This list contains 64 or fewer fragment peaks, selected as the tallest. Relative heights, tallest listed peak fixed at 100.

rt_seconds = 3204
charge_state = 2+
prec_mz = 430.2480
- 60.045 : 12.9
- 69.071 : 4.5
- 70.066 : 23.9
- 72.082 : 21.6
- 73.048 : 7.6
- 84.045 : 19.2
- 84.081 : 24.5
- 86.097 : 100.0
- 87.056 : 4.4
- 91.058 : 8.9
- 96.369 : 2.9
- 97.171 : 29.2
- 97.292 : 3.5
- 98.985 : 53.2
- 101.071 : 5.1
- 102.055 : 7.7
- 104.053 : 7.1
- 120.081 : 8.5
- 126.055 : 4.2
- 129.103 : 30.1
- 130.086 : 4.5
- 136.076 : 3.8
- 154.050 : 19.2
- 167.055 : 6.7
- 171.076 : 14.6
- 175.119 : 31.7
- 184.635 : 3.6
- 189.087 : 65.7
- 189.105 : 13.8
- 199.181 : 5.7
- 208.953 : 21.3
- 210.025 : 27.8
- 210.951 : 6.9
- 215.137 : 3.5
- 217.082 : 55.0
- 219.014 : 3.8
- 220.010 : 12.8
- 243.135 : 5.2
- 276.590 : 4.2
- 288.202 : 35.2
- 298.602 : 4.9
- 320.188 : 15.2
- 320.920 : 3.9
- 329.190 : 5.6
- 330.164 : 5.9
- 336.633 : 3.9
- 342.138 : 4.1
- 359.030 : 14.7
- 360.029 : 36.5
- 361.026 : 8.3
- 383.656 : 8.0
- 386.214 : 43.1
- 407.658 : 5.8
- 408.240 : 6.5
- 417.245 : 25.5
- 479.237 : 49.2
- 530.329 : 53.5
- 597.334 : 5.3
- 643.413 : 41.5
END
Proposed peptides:
- ESLILER, 0.75
- none of these, 0.25
Measured neutral mass: 858.481 Da
Marked peaks: 60.05 (imm(S)); 84.05 (imm(E-H2O)); 86.10 (imm(L/I)); 102.06 (a1); 175.12 (y1); 189.09 (a2); 217.08 (b2); 330.16 (b3); 417.25 (y3); 530.33 (y4); 643.41 (y5)

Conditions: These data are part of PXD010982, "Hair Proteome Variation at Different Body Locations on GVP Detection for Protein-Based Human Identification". Species sampled: Homo sapiens. The study examines how the hair proteome varies between body locations (head, arm, pubic) and whether this affects detection of genetically variant peptides used for protein-based human identification. Single one-inch hairs from three individuals, four replicate hairs per body location, were analysed by bottom-up proteomics, including one replicate set prepared by protein/DNA co-extraction. Experimental condition: material: hair. The proteins underwent trypsin digestion. Fragment spectra were generated by HCD and measured on Q Exactive.